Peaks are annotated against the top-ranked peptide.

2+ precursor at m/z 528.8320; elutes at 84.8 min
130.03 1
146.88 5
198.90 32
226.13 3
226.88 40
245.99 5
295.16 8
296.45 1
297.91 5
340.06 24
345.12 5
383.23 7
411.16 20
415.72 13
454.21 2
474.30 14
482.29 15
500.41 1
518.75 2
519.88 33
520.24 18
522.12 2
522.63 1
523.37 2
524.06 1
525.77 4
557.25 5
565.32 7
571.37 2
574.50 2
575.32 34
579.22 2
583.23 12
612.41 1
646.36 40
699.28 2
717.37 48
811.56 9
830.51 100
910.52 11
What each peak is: {"146.88": "y1+ +K", "245.99": "y2+ +V", "345.12": "y3+ +V", "474.30": "y4+ +E", "575.32": "y5+ +T", "646.36": "y6+ +A", "717.37": "y7+ +A", "830.51": "y8+ +L", "415.72": "y8++", "226.88": "b2+ +IL", "340.06": "b3+ +L", "411.16": "b4+ +A", "482.29": "b5+ +A", "583.23": "b6+ +T", "811.56": "b8+ +EV", "910.52": "b9+ +V", "557.25": "y5-H2O+", "565.32": "b6-H2O+", "198.90": "a2+", "383.23": "a4+", "519.88": "precursor-H2O++"}
Proposed peptide: ILLAATEVVK
Match probability: 0.99
Mods: none | Calculated mass: 1055.6590 Da | Share of listed intensity explained: 89% | Cleavages seen: 8 of 9 | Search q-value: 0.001 | From protein: Carbon monoxide dehydrogenase (cdhA, K0NEL0) | Residues: 555-564 | Taxon: Desulfobacula toluolica | Measured neutral mass: 1055.649 Da

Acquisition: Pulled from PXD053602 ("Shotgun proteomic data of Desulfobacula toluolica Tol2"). The sample analysed here came from Desulfobacula toluolica Tol2. Sample details: strain: Tol2; material: cells. Proteolysis was carried out with trypsin. MS used: Bruker Daltonics amaZon series. Fragment m/z values are accurate only to about 0.5.